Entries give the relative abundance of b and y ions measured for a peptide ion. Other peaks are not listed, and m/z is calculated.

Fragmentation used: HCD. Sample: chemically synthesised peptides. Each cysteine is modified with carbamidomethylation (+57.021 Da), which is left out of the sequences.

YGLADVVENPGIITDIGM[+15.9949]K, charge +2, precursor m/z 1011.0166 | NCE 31
147.113=7[y_1] 221.092=37[b_2] 294.148=9[y_2] 334.176=53[b_3] 351.170=49[y_3] 405.213=13[b_4] 464.254=45[y_4] 520.240=54[b_5]
530.789=4[y_10 2+] 579.281=28[y_5] 619.309=34[b_6] 680.328=46[y_6] 718.377=12[b_7] 793.412=37[y_7] 847.420=10[b_8] 906.496=5[y_8]
961.463=8[b_9] 963.518=13[y_9] 1060.571=100[y_10] 1115.537=2[b_11] 1174.614=28[y_11] 1228.621=3[b_12] 1303.656=35[y_12] 1402.725=30[y_13]
1501.793=7[y_14] 1616.820=7[y_15] 1687.857=2[y_16]

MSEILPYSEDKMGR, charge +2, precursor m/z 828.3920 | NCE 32
175.119=5[y_1] 219.080=4[b_2] 348.122=32[b_3] 363.181=2[y_3] 411.692=2[y_7 2+] 461.206=14[b_4] 491.276=11[y_4] 541.750=12[y_9 2+]
598.292=3[y_10 2+] 606.303=8[y_5] 735.345=2[y_6] 822.377=10[y_7] 985.441=5[y_8] 1082.494=100[y_9] 1195.578=17[y_10] 1308.662=4[y_11]

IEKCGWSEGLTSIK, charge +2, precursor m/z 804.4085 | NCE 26
147.113=7[y_1] 243.134=10[b_2] 260.197=3[y_2] 347.229=7[y_3] 371.229=5[b_3] 448.277=8[y_4] 531.260=23[b_4] 588.281=4[b_5]
618.382=7[y_6] 683.345=100[y_12 2+] 747.425=5[y_7] 747.867=28[y_13 2+] 774.360=9[b_6] 834.457=24[y_8] 861.392=4[b_7] 990.435=4[b_8]
1020.536=8[y_9] 1047.456=3[b_9] 1077.557=39[y_10] 1160.541=4[b_10] 1237.588=54[y_11] 1261.588=3[b_11] 1348.620=3[b_12] 1365.683=9[y_12]
1461.704=4[b_13]

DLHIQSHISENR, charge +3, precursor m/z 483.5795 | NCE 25
175.119=3[y_1] 229.118=7[b_2] 289.162=21[y_2] 309.664=5[y_5 2+] 366.177=36[b_3] 378.193=9[y_6 2+] 416.209=50[b_7 2+] 418.204=7[y_3]
421.709=12[y_7 2+] 472.751=17[b_8 2+] 479.261=9[b_4] 485.739=17[y_8 2+] 505.237=100[y_4] 516.267=5[b_9 2+] 542.281=79[y_9 2+] 580.788=7[b_10 2+]
607.320=5[b_5] 610.810=81[y_10 2+] 618.321=52[y_5] 694.352=9[b_6] 755.379=3[y_6] 831.411=17[b_7] 842.411=9[y_7] 970.470=7[y_8]

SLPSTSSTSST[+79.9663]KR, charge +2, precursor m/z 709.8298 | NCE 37
175.119=84[y_1] 201.123=37[b_2] 303.214=99[y_2] 517.729=17[y_9 2+] 609.772=100[y_11 2+] 759.340=25[y_6] 846.372=30[y_7] 933.404=44[y_8]
1034.451=39[y_9] 1218.536=28[y_11]

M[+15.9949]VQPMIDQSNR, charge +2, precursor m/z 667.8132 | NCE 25
247.111=18[b_2] 375.170=38[b_3] 376.194=3[y_3] 480.732=5[y_8 2+] 504.252=5[y_4] 544.761=8[y_9 2+] 619.279=13[y_5] 716.347=3[b_6]
732.363=6[y_6] 863.404=3[y_7] 960.457=100[y_8] 1088.515=21[y_9]

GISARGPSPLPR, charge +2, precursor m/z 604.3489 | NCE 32
171.113=25[b_2] 175.119=38[y_1] 258.145=15[b_3] 272.172=37[y_2] 329.182=2[b_4] 385.256=2[y_3] 412.225=12[b_9 2+] 440.262=7[y_8 2+]
475.780=11[y_9 2+] 482.309=19[y_4] 485.283=41[b_5] 517.293=3[b_11 2+] 519.296=9[y_10 2+] 542.305=8[b_6] 569.341=4[y_5] 666.393=38[y_6]
723.415=100[y_7] 726.389=26[b_8] 823.442=4[b_9] 936.526=82[b_10] 1033.579=13[b_11] 1037.585=2[y_10]

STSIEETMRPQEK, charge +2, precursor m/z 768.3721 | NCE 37
147.113=9[y_1] 189.087=17[b_2] 276.119=11[b_3] 276.155=7[y_2] 389.203=7[b_4] 501.267=31[y_4] 509.753=3[y_8 2+] 518.246=6[b_5]
574.274=7[y_9 2+] 630.816=4[y_10 2+] 647.288=8[b_6] 657.368=11[y_5] 674.332=5[y_11 2+] 788.408=18[y_6] 889.456=48[y_7] 1018.499=57[y_8]
1035.478=7[b_9] 1132.530=4[b_10] 1147.541=100[y_9] 1260.625=22[y_10] 1347.657=27[y_11] 1389.631=3[b_12]

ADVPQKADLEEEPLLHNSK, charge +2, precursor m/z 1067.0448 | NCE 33
234.145=9[y_2] 286.140=16[b_3] 348.188=59[y_3] 485.247=100[y_4] 598.331=38[y_5] 639.346=12[b_6] 710.383=14[b_7] 808.468=85[y_7]
811.923=21[y_14 2+] 825.410=10[b_8] 893.455=9[b_16 2+] 924.479=92[y_16 2+] 937.510=20[y_8] 938.494=8[b_9] 974.013=30[y_17 2+] 1066.553=28[y_9]
1067.537=90[b_10] 1195.595=26[y_10] 1308.679=27[y_11] 1325.622=12[b_12] 1423.706=43[y_12] 1494.743=57[y_13] 1622.838=26[y_14] 1847.950=8[y_16]